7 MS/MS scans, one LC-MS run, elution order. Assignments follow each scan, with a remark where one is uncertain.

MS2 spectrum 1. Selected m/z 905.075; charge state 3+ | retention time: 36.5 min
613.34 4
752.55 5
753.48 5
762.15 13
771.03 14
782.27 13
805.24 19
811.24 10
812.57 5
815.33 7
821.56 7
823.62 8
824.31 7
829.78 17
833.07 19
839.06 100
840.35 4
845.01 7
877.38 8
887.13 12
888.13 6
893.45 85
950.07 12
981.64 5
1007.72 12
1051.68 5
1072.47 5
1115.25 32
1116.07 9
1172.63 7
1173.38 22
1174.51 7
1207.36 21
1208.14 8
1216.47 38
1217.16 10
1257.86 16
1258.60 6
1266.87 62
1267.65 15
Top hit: KVDN[-17.0265]ALQSGNSQESVTEQDSKDSTY [very low, 20%]; KVDNALQ[-17.0265]SGNSQESVTEQDSKDSTY [very low, 5%]; KVDNALQSGN[-17.0265]SQESVTEQDSKDSTY [very low, 5%]
The site of the modification is ambiguous.
Ion assignments (best match): 815.33 [y7], 1072.47 [y9], 1173.38 [y10], 981.64 [y18++], 752.55 [b7], 771.03 [b15++], 950.07 [b18++], 1007.72 [b19++], 1115.25 [b21++], 1172.63 [b22++], 782.27 [b22+++], 1216.47 [b23++], 1266.87 [b24++], 762.15 [b15-H2O++], 812.57 [b16-H2O++], 877.38 [b17-NH3++ or b17-H2O++], 1174.51 [y10 isotope]

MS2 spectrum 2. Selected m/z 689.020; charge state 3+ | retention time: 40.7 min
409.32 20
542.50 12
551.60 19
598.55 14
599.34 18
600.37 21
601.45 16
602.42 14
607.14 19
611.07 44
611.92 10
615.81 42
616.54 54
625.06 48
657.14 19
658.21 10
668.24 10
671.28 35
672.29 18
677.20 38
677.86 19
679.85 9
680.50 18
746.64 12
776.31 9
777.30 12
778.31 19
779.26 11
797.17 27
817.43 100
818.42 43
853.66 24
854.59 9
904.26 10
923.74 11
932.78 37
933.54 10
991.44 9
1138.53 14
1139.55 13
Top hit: NSGTLTNGVRTFPSVRQSSG [fairly high, 90%]
PTMs: none
Matched intensity: 57%
Backbone bonds with an ion: 8 of 19
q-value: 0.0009
Ion assignments: 817.43 [y8], 409.32 [y8++], 611.07 [y11++], 746.64 [y14++], 797.17 [y15++], 853.66 [y16++], 904.26 [y17++], 932.78 [y18++], 551.60 [b11++], 625.06 [b12++], 680.50 [y13-H2O++], 671.28 [b7-NH3], 542.50 [b11-H2O++], 615.81 [b12-H2O++], 672.29 [b7-NH3 isotope], 818.42 [y8 isotope]

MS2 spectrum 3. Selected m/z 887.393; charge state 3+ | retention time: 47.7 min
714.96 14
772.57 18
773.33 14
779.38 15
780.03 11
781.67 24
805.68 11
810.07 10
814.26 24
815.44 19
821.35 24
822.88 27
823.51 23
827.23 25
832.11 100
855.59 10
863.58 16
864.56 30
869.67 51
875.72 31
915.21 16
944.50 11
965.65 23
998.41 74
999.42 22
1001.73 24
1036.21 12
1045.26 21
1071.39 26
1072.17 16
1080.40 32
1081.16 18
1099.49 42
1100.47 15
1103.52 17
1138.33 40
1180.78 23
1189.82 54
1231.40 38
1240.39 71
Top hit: EVDGTTQTTGIENSKTPQNSADCTY [high, 99%]
PTMs: none
Matched intensity: 62%
Backbone bonds with an ion: 13 of 24
Ion assignments: 998.41 [y9], 1099.49 [y10], 714.96 [y13++], 779.38 [y14++], 864.56 [y16++], 915.21 [y17++], 965.65 [y18++], 1103.52 [b11], 781.67 [b15++], 832.11 [b16++], 944.50 [b18++], 1001.73 [b19++], 1045.26 [b20++], 1138.33 [b22++], 1189.82 [b23++], 1240.39 [b24++], 772.57 [b15-H2O++], 1036.21 [b20-H2O++], 1080.40 [y20++ or b21++], 999.42 [y9 isotope], 1100.47 [y10 isotope]

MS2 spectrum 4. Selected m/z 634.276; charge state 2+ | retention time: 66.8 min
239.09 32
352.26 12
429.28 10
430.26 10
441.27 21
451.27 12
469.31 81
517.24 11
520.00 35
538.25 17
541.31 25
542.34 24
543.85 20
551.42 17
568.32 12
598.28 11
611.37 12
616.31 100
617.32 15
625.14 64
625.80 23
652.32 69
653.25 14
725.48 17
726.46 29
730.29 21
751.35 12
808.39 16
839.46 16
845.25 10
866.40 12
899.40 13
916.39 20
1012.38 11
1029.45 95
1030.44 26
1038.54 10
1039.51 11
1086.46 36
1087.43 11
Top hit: NDATDVNDALGY [high, 99%]
PTMs: none
Matched intensity: 62%
Backbone bonds with an ion: 9 of 11
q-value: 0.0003
Ion assignments: 239.09 [y2], 352.26 [y3], 538.25 [y5], 652.32 [y6], 751.35 [y7], 866.40 [y8], 1038.54 [y10], 517.24 [b5], 616.31 [b6], 730.29 [b7], 845.25 [b8], 916.39 [b9], 1029.45 [b10], 1086.46 [b11], 598.28 [b6-H2O], 899.40 [b9-NH3], 1012.38 [b10-NH3], 625.14 [precursor-H2O++], 617.32 [b6 isotope], 653.25 [y6 isotope], 1030.44 [b10 isotope], 1087.43 [b11 isotope]

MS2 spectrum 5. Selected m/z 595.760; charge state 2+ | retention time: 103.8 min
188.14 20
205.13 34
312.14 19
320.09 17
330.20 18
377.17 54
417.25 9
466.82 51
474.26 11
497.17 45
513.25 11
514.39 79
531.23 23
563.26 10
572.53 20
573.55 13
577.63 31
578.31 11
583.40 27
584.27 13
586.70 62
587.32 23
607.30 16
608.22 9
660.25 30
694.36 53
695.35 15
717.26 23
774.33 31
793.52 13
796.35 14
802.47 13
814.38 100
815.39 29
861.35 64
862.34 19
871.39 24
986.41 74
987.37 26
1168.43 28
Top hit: EVTSGGPWGDW [high, 99%]
PTMs: none
Matched intensity: 60%
Backbone bonds with an ion: 8 of 10
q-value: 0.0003
Ion assignments: 205.13 [y1], 320.09 [y2], 377.17 [y3], 563.26 [y4], 660.25 [y5], 717.26 [y6], 774.33 [y7], 861.35 [y8], 330.20 [b3], 417.25 [b4], 474.26 [b5], 531.23 [b6], 814.38 [b8], 871.39 [b9], 986.41 [b10], 312.14 [b3-H2O], 513.25 [b6-H2O], 796.35 [b8-H2O], 586.70 [precursor-H2O++], 815.39 [b8 isotope], 862.34 [y8 isotope], 987.37 [b10 isotope]

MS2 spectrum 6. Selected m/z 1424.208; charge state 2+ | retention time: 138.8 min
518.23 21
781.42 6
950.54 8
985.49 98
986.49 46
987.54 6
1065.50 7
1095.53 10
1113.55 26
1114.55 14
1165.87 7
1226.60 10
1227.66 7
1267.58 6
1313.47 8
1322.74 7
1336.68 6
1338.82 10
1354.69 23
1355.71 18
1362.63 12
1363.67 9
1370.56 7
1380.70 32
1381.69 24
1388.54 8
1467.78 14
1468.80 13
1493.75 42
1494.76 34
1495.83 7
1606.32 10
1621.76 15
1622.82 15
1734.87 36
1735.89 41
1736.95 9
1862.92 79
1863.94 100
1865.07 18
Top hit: THVLEGPDTN[+0.9840]TTIIQLQPLQEPESW [fairly high, 85%]
PTMs: deamidation on N10
Matched intensity: 88%
Backbone bonds with an ion: 9 of 24
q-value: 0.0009
Ion assignments: 518.23 [y4], 985.49 [y8], 1113.55 [y9], 1226.60 [y10], 1354.69 [y11], 1467.78 [y12], 950.54 [b9], 1065.50 [b10], 1267.58 [b12], 1380.70 [b13], 1493.75 [b14], 1621.76 [b15], 1734.87 [b16], 1862.92 [b17], 1165.87 [b21++], 1095.53 [y9-H2O], 1336.68 [y11-H2O], 1362.63 [b13-H2O], 986.49 [y8 isotope], 1114.55 [y9 isotope], 1227.66 [y10 isotope], 1355.71 [y11 isotope], 1381.69 [b13 isotope], 1468.80 [y12 isotope], 1494.76 [b14 isotope], 1622.82 [b15 isotope], 1735.89 [b16 isotope], 1863.94 [b17 isotope]

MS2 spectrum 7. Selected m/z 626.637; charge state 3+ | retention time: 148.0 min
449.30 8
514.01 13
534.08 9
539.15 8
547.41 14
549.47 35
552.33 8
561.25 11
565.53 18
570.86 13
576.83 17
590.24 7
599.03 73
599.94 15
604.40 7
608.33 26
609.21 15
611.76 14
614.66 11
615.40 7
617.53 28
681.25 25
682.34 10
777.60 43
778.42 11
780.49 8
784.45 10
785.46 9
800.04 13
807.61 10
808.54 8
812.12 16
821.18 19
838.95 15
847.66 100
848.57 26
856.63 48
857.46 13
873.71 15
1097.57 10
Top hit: TPGSDVAGVIEAVGDNASAF at M+1 [low, 60%]
Ion assignments: 681.25 [y7], 780.49 [y8], 784.45 [b9], 449.30 [b10++], 514.01 [b11++], 1097.57 [b12], 549.47 [b12++], 599.03 [b13++], 777.60 [b17++], 821.18 [b18++], 856.63 [b19++], 539.15 [b6-H2O], 812.12 [b18-H2O++], 847.66 [b19-H2O++], 682.34 [y7 isotope]

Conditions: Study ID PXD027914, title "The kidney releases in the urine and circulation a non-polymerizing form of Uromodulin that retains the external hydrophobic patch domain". The sample was prepared from Homo sapiens. Recorded for this sample: method: Orbitrap Fusion Lumos, chymotrypsin digest, CID. Digest: chymotrypsin. The experiment used CID for fragmentation. Fragments were measured at unit resolution, so match them within 0.5 m/z.